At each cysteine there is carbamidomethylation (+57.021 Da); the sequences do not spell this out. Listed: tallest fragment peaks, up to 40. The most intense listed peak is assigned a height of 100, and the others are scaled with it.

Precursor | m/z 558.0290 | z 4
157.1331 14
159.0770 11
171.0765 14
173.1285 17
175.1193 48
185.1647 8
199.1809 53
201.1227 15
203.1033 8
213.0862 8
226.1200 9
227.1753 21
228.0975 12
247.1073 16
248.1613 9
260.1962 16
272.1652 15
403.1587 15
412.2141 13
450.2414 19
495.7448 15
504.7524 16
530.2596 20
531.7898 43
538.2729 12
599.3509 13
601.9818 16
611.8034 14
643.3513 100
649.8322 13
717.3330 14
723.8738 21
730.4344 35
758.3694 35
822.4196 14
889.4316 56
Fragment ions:
- 175.12: y1
- 643.35: y6
- 531.79: y10++
- 611.80: y11++
- 599.35: b5
Sequence: IRITDNM(ox)FCAGYKPGEGKR (confidence 0.90)
Monoisotopic mass: 2228.0830 Da
Intensity explained: 28%
Backbone bonds with an ion: 5 of 18
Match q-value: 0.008
Protein match: Prothrombin (F2, P00735)
Position in protein: 545-563
Taxon: Bos taurus
Observed mass: 2228.087 Da
Stretches of unproven order: I1-D5, N6-F8, A10-K13, P14-K18

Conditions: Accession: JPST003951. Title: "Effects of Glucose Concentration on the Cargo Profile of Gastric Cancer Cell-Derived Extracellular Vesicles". The sample was sourced from Mus musculus. EVs isolated from conditioned media of GAN-KP cells; proteins analysed by LC-MS/MS on a Q Exactive and searched against SwissProt Mus musculus. Sample conditions: strain: GAN-KP gastric cancer cells; material: extracellular vesicles from conditioned medium. Protease: trypsin. MS used: Q Exactive.